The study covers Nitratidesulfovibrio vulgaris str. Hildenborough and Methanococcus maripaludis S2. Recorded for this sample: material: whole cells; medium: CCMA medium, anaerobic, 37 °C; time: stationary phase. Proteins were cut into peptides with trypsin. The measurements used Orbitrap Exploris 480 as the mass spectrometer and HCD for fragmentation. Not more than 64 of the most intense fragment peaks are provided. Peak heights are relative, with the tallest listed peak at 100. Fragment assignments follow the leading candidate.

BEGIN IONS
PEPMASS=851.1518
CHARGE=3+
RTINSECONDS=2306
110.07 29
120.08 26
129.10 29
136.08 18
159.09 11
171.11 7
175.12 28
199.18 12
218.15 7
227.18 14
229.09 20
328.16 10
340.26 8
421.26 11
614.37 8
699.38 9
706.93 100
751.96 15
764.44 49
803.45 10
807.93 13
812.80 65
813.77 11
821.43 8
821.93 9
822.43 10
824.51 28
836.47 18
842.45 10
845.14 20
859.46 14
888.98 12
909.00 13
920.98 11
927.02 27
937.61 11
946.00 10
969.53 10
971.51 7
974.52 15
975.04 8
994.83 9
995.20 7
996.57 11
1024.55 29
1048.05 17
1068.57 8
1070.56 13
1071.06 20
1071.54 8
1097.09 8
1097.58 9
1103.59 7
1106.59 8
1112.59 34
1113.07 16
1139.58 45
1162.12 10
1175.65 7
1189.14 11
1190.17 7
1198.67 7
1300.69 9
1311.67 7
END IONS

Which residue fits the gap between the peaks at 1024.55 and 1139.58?
Subtraction gives 115.03, which matches the residue mass of aspartate (D) (115.03).

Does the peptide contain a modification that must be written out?
No.

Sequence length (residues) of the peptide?
Number of residues: 23.

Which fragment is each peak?
175.12  y1
614.37  y6
824.51  y8
706.93  y13^2
764.44  y14^2
927.02  y17^2
812.80  y22^3
699.38  b6
1024.55  b9
1139.58  b10
1311.67  b12
807.93  b14^2
969.53  b17^2
1068.57  b19^2
1097.09  b20^2
1189.14  b22^2
996.57  y18-NH3^2
845.14  precursor-H2O^3
171.11  GL internal
120.08  imm. F

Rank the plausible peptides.
DTVNIRPLDDTAFRLPLPTGLAR
Chance of being right: 0.90